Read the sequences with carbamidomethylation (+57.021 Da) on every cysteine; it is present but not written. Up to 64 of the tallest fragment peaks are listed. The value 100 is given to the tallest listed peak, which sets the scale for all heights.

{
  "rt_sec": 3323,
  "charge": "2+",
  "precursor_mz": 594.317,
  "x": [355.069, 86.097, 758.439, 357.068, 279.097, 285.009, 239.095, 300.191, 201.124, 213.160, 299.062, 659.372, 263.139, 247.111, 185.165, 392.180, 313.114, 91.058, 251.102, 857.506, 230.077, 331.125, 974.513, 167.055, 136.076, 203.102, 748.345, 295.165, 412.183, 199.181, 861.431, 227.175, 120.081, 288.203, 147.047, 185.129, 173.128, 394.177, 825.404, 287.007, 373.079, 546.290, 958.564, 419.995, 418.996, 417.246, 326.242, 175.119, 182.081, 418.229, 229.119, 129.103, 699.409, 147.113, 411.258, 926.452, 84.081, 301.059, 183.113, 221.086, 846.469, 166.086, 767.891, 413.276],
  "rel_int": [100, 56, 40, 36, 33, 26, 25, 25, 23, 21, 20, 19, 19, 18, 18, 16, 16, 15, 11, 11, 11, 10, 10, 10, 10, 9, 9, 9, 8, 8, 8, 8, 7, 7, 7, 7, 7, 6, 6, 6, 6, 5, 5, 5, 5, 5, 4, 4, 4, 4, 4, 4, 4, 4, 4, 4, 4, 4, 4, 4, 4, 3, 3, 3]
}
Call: DNTVVLEELR
Assignment confidence: 0.99
Molecular formula: C50H86N14O19 | Calculated mass: 1186.6194 Da | Explained intensity: 28% | Bonds covered: 8 of 9 | Source protein: Collagen alpha-1(XII) chain (COL12A1, Q99715) | Residues: 1139-1148 | Residues the ladder does not order: D1-N2
Explained peaks:
| m/z | ion |
|---|---|
| 86.10 | L/I immonium |
| 758.44 | y6+ |
| 300.19 | int. TVV |
| 659.37 | y5+ |
| 313.11 | b3-H2O+ |
| 857.51 | y7+ |
| 230.08 | b2+ |
| 331.13 | b3+ |
| 412.18 | b4-H2O+ |
| 288.20 | y2+ |
| 546.29 | y4+ |
| 958.56 | y8+ |
| 417.25 | y3+ |
| 175.12 | y1+ |
| 413.28 | int. TVVL |

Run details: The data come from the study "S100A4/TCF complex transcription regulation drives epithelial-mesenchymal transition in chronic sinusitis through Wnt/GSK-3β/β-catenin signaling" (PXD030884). Sample species: Homo sapiens. The sample: material: nasal mucosa tissue; clinical group: chronic rhinosinusitis. Proteolytic enzyme: trypsin. Acquisition details: instrument Q Exactive HF, fragmentation HCD.